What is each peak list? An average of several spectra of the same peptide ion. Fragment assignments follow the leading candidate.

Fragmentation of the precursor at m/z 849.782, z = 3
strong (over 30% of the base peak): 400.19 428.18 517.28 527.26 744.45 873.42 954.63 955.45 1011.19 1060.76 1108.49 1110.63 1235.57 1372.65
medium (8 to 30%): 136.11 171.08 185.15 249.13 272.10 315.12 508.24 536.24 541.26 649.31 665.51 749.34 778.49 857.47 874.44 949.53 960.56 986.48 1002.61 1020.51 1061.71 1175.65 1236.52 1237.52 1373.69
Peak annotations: 517.28 y5, 744.45 y7 +NL, 873.42 y8 +E, 1020.51 y9 +F, 1235.57 y11 +QS, 1372.65 y12 +H, 857.47 y15^2 +DLI, 954.63 y17^2 +HG, 1011.19 y18^2 +I, 1060.76 y19^2 +V, 428.18 b5, 527.26 b6 +V, 949.53 b10, 1175.65 b12 +LI, 1108.49 b21^2, 315.12 y3-H2O, 874.44 y8 13C, 1236.52 y11 13C, 1373.69 y12 13C
Candidate: SGALVVIHGDLIHQSFENLSPASR
Assignment confidence: 98%
Modifications: none; Calculated mass: 2546.3241 Da; Explained intensity: 64%; Bonds covered: 12 of 23; Stretches of unproven order: S1-V5, H8-G9, Q14-S15, N18-L19, S20-P21, A22-R24

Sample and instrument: The sample derives from Zea mays. The fragments were produced by HCD. Fragment m/z values are accurate only to about 0.5.